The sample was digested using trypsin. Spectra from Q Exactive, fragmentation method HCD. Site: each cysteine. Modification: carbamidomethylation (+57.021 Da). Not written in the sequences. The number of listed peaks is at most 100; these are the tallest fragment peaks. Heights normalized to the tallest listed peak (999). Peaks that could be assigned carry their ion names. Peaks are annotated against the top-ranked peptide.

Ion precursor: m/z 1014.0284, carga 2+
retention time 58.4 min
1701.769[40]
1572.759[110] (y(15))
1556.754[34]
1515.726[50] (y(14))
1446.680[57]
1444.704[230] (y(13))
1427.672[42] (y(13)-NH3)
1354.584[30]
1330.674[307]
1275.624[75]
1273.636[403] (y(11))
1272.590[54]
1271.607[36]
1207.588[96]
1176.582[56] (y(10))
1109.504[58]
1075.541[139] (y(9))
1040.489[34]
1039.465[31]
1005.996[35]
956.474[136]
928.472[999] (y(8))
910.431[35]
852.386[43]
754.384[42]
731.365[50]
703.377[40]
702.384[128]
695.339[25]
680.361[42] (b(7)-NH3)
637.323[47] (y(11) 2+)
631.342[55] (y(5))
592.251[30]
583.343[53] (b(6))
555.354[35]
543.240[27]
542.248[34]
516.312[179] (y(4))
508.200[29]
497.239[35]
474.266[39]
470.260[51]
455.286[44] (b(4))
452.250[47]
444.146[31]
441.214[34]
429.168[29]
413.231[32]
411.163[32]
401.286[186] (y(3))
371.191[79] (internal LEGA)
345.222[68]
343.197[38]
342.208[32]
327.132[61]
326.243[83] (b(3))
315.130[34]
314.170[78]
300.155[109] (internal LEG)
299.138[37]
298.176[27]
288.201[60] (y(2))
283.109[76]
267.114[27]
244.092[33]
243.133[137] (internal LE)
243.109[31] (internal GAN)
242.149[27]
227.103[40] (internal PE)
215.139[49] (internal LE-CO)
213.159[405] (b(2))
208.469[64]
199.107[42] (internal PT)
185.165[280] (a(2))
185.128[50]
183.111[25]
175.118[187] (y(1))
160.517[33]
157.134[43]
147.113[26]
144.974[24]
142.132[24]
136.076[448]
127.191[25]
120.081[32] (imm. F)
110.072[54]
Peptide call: LVLEGANGPTFPEADDILR - confident
Formula: C90H143N23O30; Calculated monoisotopic mass: 2026.0371 Da; Error: +2.5 ppm; Precursor neutral mass: 2026.042 Da; Order taken from the database: L1-V2, N7-G8, P12-A14